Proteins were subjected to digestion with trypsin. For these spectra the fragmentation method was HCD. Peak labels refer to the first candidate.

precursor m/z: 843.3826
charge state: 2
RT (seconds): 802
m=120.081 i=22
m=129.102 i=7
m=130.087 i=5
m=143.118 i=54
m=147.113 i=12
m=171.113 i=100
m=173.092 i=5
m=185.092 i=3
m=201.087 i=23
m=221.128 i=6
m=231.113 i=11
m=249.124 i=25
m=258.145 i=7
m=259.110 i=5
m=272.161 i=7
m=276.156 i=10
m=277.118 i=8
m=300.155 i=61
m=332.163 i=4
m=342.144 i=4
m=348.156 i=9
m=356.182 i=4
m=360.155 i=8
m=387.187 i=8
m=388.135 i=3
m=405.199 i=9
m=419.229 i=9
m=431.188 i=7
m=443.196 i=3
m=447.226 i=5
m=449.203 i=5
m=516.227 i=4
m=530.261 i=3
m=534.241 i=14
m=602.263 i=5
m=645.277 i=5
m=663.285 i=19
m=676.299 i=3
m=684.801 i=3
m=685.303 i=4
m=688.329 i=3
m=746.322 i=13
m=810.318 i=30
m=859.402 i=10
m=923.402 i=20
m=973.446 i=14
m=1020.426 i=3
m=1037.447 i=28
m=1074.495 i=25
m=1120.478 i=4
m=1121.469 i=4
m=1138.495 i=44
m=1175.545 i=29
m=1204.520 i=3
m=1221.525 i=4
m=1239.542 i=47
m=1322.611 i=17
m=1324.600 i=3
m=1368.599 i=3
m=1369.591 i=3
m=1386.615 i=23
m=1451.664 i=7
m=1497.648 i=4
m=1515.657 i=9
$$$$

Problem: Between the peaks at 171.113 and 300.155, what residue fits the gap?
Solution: Gap of 129.042 observed, consistent with residue mass 129.043 for glutamate (E).

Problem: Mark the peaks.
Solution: {"171.11": "b2", "300.16": "b3", "143.12": "a2", "1239.54": "y10", "1138.50": "y9", "810.32": "y6", "1175.55": "y10-64", "1037.45": "y8", "249.12": "internal FT", "1074.50": "y9-64", "1386.62": "y11", "201.09": "internal AE", "120.08": "imm F", "923.40": "y7", "663.29": "y5", "1322.61": "y11-64", "973.45": "y8-64", "534.24": "y4", "746.32": "y6-64", "147.11": "y1", "231.11": "internal FT-18", "276.16": "y2", "859.40": "y7-64", "348.16": "internal AEF", "419.23": "a4", "1515.66": "y12", "405.20": "y3", "277.12": "internal EF", "387.19": "y3-18", "129.10": "y1-18", "258.15": "y2-18", "272.16": "a3", "1451.66": "y12-64", "221.13": "internal FT-28", "130.09": "y1-17", "447.23": "b4", "173.09": "internal AE-28", "259.11": "internal EF-18", "645.28": "y5-18", "449.20": "internal AEFT", "516.23": "y4-18", "1121.47": "y9-17", "1221.53": "y10-18", "685.30": "y11-17^2+", "1120.48": "y9-18", "1497.65": "y12-18", "1369.59": "y11-17", "530.26": "b5-18", "684.80": "y11-18^2+", "1368.60": "y11-18", "1020.43": "y8-17", "388.14": "internal EEE"}

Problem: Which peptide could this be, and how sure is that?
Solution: {"VAEFTTNLM(+15.99)EEEEK": "99%"}

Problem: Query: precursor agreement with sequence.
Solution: theoretical_mz=843.3824; error=+0.3 ppm.

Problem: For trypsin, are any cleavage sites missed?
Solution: Missed sites: 0.

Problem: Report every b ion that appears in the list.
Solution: b2, b3 and b4.

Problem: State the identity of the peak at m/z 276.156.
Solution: m/z 276.156 represents y2, namely the last 2 residues (EK), charge 1+.